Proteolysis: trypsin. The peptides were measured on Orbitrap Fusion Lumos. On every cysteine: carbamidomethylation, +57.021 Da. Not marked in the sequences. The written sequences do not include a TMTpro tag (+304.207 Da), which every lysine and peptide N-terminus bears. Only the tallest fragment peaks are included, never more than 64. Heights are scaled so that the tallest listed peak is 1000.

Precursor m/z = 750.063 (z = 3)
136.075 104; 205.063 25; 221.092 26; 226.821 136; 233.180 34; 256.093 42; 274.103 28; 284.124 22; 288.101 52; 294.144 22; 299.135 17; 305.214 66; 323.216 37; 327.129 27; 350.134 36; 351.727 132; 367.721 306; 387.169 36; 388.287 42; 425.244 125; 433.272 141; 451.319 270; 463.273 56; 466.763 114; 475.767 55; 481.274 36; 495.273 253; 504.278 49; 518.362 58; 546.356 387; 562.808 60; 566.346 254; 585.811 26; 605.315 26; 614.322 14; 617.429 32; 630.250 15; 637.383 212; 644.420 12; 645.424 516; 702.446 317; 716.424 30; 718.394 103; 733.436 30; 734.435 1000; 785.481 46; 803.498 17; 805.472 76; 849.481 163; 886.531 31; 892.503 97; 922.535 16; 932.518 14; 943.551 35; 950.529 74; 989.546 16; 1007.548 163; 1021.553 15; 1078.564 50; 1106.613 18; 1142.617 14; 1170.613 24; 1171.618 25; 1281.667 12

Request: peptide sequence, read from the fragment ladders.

Taking the precursor at m/z 750.063 with its charge of 3+, we get a neutral mass of 2247.167 Da.

y ladder, read from the C-terminal end, beginning with water plus a proton (19.018):
y1 451.319: +432.301 = K(+304.21)
y2 566.346: +115.027 = D
y3 637.383: +71.037 = A
y4 734.435: +97.052 = P
y5 805.472: +71.037 = A
y6 892.503: +87.031 = S
y7 1021.553: +129.050 = E
y8 1078.564: +57.011 = G
From the end of the y ladder to the whole peptide (MH+): 1169.61 = an unread stretch

b series (read from the N-terminus; start 1.007, a proton):
b? 433.272: +432.265 = possibly Q, or A + G, after taking off the terminal +304.21 (order not shown)
b? 546.356: +113.084 = L/I
b? 645.424: +99.068 = V
b? 702.446: +57.022 = G
b? 849.481: +147.035 = M(+15.99)
b? 950.529: +101.048 = T
b? 1007.548: +57.019 = G
b? 1170.613: +163.065 = Y

Together the steps give [gap 432.265]LVGM[+15.9949]TGYGESAPADK, with each open stretch written as its mass. Read L as L or I.

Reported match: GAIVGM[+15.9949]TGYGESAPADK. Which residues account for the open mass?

The gap of 432.265 is [+304.2071]-GA, calculated 432.266.
Calculated mass 2247.170 Da; observed 2247.167 Da.

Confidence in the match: 99%
What each peak is:
mz,ion
451.319,y1+
566.346,y2+
637.383,y3+
734.435,y4+
367.721,y4++
805.472,y5+
892.503,y6+
1021.553,y7+
1078.564,y8+
433.272,b2+
546.356,b3+
645.424,b4+
702.446,b5+
849.481,b6+
950.529,b7+
1007.548,b8+
1170.613,b9+
716.424,y4-H2O+
785.481,b6-CH4SO+
886.531,b7-CH4SO+
932.518,b7-H2O+
943.551,b8-CH4SO+
989.546,b8-H2O+
1106.613,b9-CH4SO+
518.362,a3+
617.429,a4+
922.535,a7+
1142.617,a9+
205.063,int(GM[+15.9949])
221.092,int(GY)
256.093,int(GES-H2O)
274.103,int(GES)
284.124,int(PAD)
350.134,int(YGE)
136.075,imm(Y)
305.214,tag ion
1171.618,b9+ isotope